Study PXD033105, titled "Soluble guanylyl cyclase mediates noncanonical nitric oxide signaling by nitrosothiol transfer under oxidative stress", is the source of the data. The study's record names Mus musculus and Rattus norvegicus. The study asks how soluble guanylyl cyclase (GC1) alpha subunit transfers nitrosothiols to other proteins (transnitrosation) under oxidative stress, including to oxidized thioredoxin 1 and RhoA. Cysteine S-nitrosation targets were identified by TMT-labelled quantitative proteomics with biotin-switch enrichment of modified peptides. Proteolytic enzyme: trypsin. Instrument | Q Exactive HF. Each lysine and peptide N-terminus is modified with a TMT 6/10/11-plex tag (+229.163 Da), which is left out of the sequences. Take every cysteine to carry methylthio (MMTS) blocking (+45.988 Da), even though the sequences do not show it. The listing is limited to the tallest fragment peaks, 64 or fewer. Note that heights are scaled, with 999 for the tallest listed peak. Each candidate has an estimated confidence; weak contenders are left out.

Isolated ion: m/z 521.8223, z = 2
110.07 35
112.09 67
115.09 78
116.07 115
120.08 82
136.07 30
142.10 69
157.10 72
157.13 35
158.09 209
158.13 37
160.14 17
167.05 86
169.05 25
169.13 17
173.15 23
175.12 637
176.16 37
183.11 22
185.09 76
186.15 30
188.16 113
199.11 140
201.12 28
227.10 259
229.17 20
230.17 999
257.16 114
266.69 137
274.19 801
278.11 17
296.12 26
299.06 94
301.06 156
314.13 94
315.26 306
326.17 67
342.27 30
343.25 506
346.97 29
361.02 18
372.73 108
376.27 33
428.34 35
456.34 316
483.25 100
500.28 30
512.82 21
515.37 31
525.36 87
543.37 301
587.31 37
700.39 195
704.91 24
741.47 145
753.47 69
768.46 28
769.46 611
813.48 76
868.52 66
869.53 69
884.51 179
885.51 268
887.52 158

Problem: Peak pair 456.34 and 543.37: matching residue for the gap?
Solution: The peaks are 87.03 apart, matching serine (S) with residue mass 87.03.

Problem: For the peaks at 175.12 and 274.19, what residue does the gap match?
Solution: Gap 99.07: valine (V), residue mass 99.07.

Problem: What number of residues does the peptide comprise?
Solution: Number of residues: 7.

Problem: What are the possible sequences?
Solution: ILSPEVR
Probability: 98%

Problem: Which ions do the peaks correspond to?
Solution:
175.12  y1
274.19  y2
500.28  y4
587.31  y5
700.39  y6
343.25  b1
456.34  b2
543.37  b3
769.46  b5
868.52  b6
158.09  y1-17
257.16  y2-17
483.25  y4-17
525.36  b3-18
315.26  a1
428.34  a2
515.37  a3
741.47  a5
512.82  parent-18^2+
157.10  int SP-28
183.11  int LS-18
185.09  int SP
199.11  int PE-28
201.12  int LS
227.10  int PE
296.12  int SPE-18
314.13  int SPE
326.17  int PEV
112.09  immonium R-17
230.17  tag ion
869.53  b6 iso1

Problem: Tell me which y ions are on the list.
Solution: y1, y2, y4, y5 and y6.

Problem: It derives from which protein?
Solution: Growth/differentiation factor 15 (Gdf15, Q9Z0J7, Mus musculus), residues 89 to 95; number of other genes with the same peptide: 1.